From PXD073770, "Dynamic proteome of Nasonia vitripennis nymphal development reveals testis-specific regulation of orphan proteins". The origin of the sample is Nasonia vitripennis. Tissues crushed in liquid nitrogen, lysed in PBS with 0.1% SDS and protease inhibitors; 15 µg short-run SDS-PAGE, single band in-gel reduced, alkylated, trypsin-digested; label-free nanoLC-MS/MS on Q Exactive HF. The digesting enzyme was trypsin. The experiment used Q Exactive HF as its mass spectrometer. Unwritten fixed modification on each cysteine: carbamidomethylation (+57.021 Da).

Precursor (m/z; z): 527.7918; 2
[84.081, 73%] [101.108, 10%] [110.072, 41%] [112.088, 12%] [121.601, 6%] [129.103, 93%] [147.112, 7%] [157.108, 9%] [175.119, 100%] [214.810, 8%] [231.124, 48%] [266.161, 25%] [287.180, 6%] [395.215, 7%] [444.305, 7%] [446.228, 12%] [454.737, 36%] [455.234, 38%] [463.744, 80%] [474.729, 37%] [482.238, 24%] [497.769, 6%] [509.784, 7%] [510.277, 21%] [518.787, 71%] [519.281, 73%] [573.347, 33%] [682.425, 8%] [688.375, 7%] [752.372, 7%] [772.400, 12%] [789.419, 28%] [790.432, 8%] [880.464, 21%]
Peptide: KHTDEIRR
Conf.: 99%
PTMs: none
Elemental formula: C43H75N17O14
Monoisotopic mass: 1053.5679 Da
Backbone bonds with an ion: 6 of 7
Annotated peaks:
- 84.081: imm(K-NH3)
- 101.108: a(1)
- 110.072: imm(H)
- 112.088: imm(R-NH3)
- 157.108: y(1)-H2O
- 175.119: y(1)
- 266.161: b(2)
- 287.180: y(4)++
- 395.215: y(6)++
- 444.305: y(3)
- 454.737: y(7)-H2O++
- 455.234: y(7)-NH3++
- 463.744: y(7)++
- 482.238: b(4)
- 518.787: prec-H2O++
- 519.281: prec-NH3++
- 573.347: y(4)
- 688.375: y(5)
- 772.400: y(6)-NH3
- 789.419: y(6)
- 880.464: b(7)